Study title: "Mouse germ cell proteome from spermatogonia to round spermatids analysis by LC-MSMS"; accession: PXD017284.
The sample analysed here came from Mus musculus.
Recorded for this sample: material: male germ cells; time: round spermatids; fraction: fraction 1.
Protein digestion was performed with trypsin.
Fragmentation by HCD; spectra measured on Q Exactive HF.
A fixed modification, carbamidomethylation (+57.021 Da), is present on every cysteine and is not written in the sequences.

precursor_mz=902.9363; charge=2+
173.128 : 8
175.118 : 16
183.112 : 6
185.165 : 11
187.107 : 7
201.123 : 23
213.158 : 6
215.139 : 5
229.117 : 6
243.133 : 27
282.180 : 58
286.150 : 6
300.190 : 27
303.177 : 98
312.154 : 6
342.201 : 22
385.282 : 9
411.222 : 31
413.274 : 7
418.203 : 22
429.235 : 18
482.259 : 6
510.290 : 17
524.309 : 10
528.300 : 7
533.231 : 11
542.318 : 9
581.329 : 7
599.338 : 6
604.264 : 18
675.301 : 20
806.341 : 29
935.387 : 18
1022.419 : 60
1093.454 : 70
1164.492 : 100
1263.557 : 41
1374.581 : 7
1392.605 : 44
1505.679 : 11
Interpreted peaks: y11 (1164.49), y2 (303.18), y10 (1093.45), y9 (1022.42), b3-H2O (282.18), y13 (1392.61), y12 (1263.56), y7 (806.34), IE internal (243.13), b3 (300.19), b2 (201.12), y3 (418.20), VIE internal (342.20), y6 (675.30), SVIE internal (429.24), y8 (935.39), y5 (604.26), y1 (175.12), y14 (1505.68), VI-CO internal (185.17), y4 (533.23), b5-H2O (524.31), b5 (542.32), a4 (385.28), a2 (173.13), y13-H2O (1374.58), SV internal (187.11), b4 (413.27), VI internal (213.16), EV internal (229.12), y2-NH3 (286.15), b2-H2O (183.11), IE-CO internal (215.14)
Candidate peptides:
* LSVIEVAASEMAADDQR: 99%
Modifications: none
Formula: C74H125N21O29S
Calculated monoisotopic mass: 1803.8673 Da
Precursor error: -5.1 ppm
Share of listed intensity explained: 91%
Bond coverage: 15 of 16
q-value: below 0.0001
Measured neutral mass: 1803.858 Da
Order taken from the database: L1-S2